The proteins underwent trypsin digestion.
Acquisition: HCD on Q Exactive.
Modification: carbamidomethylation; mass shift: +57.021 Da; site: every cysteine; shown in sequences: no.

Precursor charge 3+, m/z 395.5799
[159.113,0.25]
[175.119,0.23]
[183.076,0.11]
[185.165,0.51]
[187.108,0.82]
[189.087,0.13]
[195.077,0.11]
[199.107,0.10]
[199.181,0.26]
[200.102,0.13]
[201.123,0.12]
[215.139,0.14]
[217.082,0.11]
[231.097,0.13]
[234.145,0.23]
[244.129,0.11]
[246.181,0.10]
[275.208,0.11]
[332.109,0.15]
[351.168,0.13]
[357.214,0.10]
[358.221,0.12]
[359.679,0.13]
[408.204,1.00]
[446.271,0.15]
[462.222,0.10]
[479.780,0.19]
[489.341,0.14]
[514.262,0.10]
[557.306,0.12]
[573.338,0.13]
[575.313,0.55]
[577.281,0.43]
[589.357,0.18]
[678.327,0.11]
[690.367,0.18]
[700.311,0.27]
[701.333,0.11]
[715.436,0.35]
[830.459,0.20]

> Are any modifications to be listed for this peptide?
No, nothing to report.

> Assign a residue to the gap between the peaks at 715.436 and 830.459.
For a gap of 115.023, the match is aspartate (D), with residue mass 115.027.

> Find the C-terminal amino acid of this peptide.
Residue: lysine (K).

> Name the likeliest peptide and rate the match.
IIKDPETIKK
Confidence: very high
Lower-ranked matches: none found

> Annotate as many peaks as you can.
715.436,y6
199.181,a2
830.459,y7
479.780,y8^2
489.341,y4
358.221,y6^2
275.208,y2

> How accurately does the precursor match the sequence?
Theoretical m/z = 395.5798, thus error = +0.2 ppm.